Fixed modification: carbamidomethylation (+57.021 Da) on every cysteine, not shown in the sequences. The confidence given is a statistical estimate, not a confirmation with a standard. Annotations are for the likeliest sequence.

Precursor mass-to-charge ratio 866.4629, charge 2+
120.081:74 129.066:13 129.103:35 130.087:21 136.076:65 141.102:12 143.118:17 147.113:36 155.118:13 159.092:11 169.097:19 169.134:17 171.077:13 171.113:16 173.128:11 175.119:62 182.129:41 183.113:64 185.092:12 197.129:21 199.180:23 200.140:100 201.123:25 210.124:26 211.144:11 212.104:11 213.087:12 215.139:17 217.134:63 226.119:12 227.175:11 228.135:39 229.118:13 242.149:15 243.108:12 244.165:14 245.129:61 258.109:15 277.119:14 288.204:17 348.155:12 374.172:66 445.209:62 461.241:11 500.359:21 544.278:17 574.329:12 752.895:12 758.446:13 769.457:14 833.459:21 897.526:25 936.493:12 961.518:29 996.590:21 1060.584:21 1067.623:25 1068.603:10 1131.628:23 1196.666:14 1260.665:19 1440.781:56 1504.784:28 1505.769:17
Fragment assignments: 120.081: immonium F; 175.119: y1; 200.140: a2; 210.124: b2-H2O; 228.135: b2; 288.204: y2; 348.155: int(FEA); 374.172: int(PFE); 445.209: int(PFEA); 500.359: y4; 544.278: int(PFEAV); 752.895: y13++; 769.457: y7-CH4SO; 833.459: y7; 961.518: y8; 996.590: y9-CH4SO; 1060.584: y9; 1067.623: y10-CH4SO; 1131.628: y10; 1196.666: y11-CH4SO; 1260.665: y11; 1440.781: y13-CH4SO; 1504.784: y13
First choice: QVPFEAVQAM[Oxidation]DVILR
Chance of being right: 99%
Competing matches: none
Theoretical neutral mass: 1730.9025 Da
Explained intensity: 47%
Taxon: Caenorhabditis elegans
Neutral mass: 1730.911 Da
Residues the ladder does not order: Q1-V2, P3-F4, A9-D11, V12-I13

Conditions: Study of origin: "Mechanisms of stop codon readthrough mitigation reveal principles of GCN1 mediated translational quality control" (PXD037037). Species listed for the study: Caenorhabditis elegans and Homo sapiens. Digestion of the proteins employed trypsin. Setup: Q Exactive HF, HCD.